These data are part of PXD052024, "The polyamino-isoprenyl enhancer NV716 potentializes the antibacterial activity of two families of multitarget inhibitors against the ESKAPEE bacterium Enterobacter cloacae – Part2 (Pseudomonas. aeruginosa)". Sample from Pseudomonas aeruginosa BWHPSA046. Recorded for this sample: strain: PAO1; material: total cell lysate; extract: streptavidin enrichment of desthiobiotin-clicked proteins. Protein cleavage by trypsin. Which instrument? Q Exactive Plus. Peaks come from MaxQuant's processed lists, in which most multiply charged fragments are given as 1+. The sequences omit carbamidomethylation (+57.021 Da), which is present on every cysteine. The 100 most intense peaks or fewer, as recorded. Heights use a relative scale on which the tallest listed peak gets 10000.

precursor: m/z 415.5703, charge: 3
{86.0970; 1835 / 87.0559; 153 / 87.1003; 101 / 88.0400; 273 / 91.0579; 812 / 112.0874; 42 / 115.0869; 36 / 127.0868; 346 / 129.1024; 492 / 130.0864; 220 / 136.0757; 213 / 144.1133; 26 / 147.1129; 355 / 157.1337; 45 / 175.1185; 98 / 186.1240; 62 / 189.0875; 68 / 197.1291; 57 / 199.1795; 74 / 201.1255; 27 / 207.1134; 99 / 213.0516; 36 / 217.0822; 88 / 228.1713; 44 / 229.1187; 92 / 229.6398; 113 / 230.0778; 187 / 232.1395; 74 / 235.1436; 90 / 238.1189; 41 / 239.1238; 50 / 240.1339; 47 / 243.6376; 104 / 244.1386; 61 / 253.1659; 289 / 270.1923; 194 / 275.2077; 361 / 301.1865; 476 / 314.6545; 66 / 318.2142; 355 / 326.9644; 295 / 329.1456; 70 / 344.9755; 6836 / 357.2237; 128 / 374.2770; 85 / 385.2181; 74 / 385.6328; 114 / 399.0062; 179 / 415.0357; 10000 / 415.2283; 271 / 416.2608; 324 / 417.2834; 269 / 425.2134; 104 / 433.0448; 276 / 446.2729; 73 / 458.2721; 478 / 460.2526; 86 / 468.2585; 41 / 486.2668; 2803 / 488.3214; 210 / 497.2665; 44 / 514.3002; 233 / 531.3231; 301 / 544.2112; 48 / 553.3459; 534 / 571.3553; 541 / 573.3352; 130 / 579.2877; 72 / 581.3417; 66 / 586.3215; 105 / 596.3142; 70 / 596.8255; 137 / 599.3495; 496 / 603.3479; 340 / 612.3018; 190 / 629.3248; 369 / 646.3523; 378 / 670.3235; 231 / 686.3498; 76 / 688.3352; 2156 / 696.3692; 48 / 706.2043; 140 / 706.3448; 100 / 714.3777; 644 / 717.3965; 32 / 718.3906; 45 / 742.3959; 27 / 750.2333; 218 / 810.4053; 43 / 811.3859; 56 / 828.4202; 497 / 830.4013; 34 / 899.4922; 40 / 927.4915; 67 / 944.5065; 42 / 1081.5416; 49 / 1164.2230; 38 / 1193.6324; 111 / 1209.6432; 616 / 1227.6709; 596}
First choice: KGNVSLVSLDGR, 0.90
Modifications: none; Elemental formula: C52H93N17O18; Intensity explained: 20%; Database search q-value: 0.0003; Protein match: DUF3164 family protein (DT376_30395, A0A367M158); Species: Pseudomonas aeruginosa; Neutral mass: 1243.689 Da; Residues whose order the peaks leave open: K1-G2, N3-S5, V7-S8, L9-D10
Assigned peaks:
- y1 +R, 175.12
- y2 +G, 232.14
- y4 +LD, 460.25
- y6 +VS, 646.35
- b2 +KG, 186.12
- b5 +NVS, 486.27
- b5(2+), 243.64
- b6 +L, 599.35
- y6-NH3, 629.32
- b5-H2O, 468.26
- b6-H2O, 581.34
- a5, 458.27
- a6, 571.36
- immonium L/I, 86.10
- immonium N, 87.06
- immonium D, 88.04
- immonium R-NH3, 112.09
- immonium L/I M+1, 87.10
- b5(2+) M+1, 244.14